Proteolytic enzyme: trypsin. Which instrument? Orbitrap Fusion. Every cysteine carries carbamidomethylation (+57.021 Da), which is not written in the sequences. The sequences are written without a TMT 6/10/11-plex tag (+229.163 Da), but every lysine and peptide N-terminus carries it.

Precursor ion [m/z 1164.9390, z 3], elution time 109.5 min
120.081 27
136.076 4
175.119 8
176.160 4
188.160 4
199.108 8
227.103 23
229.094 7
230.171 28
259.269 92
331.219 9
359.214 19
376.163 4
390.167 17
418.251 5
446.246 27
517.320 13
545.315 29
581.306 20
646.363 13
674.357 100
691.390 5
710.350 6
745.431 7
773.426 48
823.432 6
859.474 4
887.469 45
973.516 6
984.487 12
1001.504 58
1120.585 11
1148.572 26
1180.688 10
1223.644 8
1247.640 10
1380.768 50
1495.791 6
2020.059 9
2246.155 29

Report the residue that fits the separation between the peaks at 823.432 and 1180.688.
Subtraction gives 357.256, which matches the residue mass of lysine (K) with a TMT 6/10/11-plex tag (357.258).

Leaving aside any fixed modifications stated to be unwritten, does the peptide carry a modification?
Nope.

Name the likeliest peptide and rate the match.
ESVEVNNFVPEYLTFDAEKLEGTFTR
Certainty: confident

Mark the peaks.
y1: 175.119
y5: 581.306
y6: 710.350
y7: 823.432
y8: 1180.688
y10: 1380.768
y11: 1495.791
y15: 2020.059
y17: 2246.155
b1: 359.214
b2: 446.246
b3: 545.315
b4: 674.357
b5: 773.426
b6: 887.469
b7: 1001.504
b8: 1148.572
b9: 1247.640
y9-H2O²⁺: 646.363
b7-NH3: 984.487
a1: 331.219
a2: 418.251
a3: 517.320
a5: 745.431
a6: 859.474
a7: 973.516
a8: 1120.585
int PE-CO: 199.108
int PE: 227.103
int NN: 229.094
int NNF: 376.163
int PEY: 390.167
F immonium: 120.081
Y immonium: 136.076
intact tag: 230.171

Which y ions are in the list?
y1, y5, y6, y7, y8, y10, y11, y15 and y17.

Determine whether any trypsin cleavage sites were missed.
1 found, after K19.